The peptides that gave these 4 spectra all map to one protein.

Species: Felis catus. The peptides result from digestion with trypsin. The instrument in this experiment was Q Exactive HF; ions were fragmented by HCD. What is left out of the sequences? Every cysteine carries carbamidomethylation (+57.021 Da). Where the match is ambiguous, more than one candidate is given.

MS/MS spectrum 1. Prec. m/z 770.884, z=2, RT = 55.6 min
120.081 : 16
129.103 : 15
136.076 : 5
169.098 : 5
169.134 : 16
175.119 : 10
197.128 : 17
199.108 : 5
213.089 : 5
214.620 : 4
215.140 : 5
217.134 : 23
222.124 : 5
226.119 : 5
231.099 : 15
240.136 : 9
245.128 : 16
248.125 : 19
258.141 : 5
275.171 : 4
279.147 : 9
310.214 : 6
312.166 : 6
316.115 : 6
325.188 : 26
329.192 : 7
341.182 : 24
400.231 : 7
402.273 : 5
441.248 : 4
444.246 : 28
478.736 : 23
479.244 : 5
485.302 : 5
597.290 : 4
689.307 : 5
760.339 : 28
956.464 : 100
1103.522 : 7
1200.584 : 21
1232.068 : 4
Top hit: [-17.0265]-QKTPFPVACEAPGR (very high)
Peaks accounted for: immonium F at 120.081, AP internal at 169.098, PV-CO internal at 169.134, y1 at 175.119, PV internal at 197.128, TP internal at 199.108, PF-CO internal at 217.134, b2-H2O at 222.124, APG internal at 226.119, b2 at 240.136, PF internal at 245.128, y3-NH3 at 312.166, y3 at 329.192, b3 at 341.182, y4 at 400.231, PFPV internal at 441.248, y9++ at 478.736, y6 at 689.307, y7 at 760.339, y9 at 956.464, y10 at 1103.522, y11 at 1200.584

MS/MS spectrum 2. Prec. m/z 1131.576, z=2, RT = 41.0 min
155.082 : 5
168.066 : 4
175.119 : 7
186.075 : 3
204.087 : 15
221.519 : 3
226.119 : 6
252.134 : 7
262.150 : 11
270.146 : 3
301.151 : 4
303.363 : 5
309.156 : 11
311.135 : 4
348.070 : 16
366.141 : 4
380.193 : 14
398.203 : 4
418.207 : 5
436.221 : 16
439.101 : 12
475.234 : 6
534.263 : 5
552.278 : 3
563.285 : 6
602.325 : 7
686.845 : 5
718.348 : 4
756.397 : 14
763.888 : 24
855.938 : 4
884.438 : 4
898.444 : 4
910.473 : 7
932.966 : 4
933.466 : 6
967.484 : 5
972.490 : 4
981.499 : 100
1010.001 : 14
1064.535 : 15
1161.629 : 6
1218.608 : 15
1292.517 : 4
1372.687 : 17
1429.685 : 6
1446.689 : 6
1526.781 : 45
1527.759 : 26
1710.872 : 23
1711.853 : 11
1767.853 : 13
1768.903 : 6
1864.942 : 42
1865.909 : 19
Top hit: ATAGPPGPSPGPGPGPGPGPGPGSVSR (very high)
Peaks accounted for: b2-H2O at 155.082, y1 at 175.119, b3-H2O at 226.119, GPP internal at 252.134, y2 at 262.150, b4 at 301.151, GPPG internal at 309.156, b5-H2O at 380.193, b5 at 398.203, PPGPS internal at 436.221, b7-H2O at 534.263, b7 at 552.278, y6 at 602.325, y16++ at 686.845, b9-H2O at 718.348, y8 at 756.397, y18++ at 763.888, y20++ at 855.938, y21++ at 884.438, y10 at 910.473, y22++ at 932.966, y22++ iso1 at 933.466, y11 at 967.484, y23-H2O++ at 972.490, y23++ at 981.499, y24++ at 1010.001, y12 at 1064.535, y14 at 1218.608, y16 at 1372.687, y18 at 1526.781, y20 at 1710.872, y21 at 1767.853, y22 at 1864.942

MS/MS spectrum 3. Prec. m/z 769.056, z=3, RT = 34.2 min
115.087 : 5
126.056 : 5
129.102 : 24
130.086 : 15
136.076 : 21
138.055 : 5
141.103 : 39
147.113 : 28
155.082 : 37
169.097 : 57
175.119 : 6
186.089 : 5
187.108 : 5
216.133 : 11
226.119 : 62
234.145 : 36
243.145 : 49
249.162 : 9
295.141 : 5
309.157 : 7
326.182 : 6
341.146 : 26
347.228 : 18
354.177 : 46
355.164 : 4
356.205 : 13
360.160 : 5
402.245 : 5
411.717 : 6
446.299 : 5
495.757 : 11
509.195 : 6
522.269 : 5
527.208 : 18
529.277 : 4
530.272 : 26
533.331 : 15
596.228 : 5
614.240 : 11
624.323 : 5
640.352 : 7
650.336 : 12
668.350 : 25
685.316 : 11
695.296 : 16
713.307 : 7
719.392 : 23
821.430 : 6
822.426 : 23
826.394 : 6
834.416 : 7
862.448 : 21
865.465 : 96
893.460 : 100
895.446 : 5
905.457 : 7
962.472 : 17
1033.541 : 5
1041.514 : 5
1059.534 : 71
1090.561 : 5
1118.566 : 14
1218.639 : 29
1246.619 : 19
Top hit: AGARPGGTPGAPAGQPGADGESVLSK (very high)
Peaks accounted for: y1-H2O at 129.102, y1-NH3 at 130.086, AP-CO internal at 141.103, y1 at 147.113, PG internal at 155.082, AP internal at 169.097, GQ internal at 186.089, SV internal at 187.108, y2-H2O at 216.133, QP internal at 226.119, y2 at 234.145, PGAD internal at 341.146, y3 at 347.228, PAGQ internal at 354.177, b4 at 356.205, b10++ at 411.717, y4 at 446.299, b12++ at 495.757, b13-H2O++ at 522.269, PGADGE internal at 527.208, y11++ at 530.272, y5 at 533.331, a8 at 640.352, b8-H2O at 650.336, b8 at 668.350, y7 at 719.392, b10 at 822.426, y8 at 834.416, a11 at 865.465, b11 at 893.460, y9 at 905.457, y10 at 962.472, y11-H2O at 1041.514, y11 at 1059.534, b14 at 1118.566, a15 at 1218.639, b15 at 1246.619

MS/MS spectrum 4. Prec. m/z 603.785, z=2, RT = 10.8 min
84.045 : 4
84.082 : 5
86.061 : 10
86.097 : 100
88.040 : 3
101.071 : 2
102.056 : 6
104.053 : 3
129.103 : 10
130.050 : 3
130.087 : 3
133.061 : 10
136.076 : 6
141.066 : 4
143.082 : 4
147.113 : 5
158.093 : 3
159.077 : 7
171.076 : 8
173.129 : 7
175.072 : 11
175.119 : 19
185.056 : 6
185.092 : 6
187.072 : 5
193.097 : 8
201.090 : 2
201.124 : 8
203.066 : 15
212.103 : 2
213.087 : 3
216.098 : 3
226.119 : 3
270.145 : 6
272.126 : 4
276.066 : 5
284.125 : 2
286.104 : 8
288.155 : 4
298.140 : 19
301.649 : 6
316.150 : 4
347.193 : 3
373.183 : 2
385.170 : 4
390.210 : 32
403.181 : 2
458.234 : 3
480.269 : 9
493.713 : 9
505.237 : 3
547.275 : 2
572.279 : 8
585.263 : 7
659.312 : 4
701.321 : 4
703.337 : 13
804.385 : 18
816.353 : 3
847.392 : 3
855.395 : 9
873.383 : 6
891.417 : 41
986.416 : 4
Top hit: DSISTTPDSQR (very high)
Peaks accounted for: immonium Q-NH3 at 84.045, immonium L/I at 86.097, a1 at 88.040, immonium Q at 101.071, y1-NH3 at 158.093, SI-CO internal at 173.129, a2 at 175.072, y1 at 175.119, b2-H2O at 185.056, PD-CO internal at 185.092, SI internal at 201.124, b2 at 203.066, PD internal at 213.087, SQ internal at 216.098, a3 at 288.155, b3-H2O at 298.140, y5++ at 301.649, b3 at 316.150, y3-NH3 at 373.183, b4-H2O at 385.170, y3 at 390.210, b4 at 403.181, y4 at 505.237, y5-NH3 at 585.263, y6 at 703.337, y7 at 804.385, y8 at 891.417

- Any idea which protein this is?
  Zinc finger piccolo-type domain-containing protein (BSN, A0ABI7ZKT6).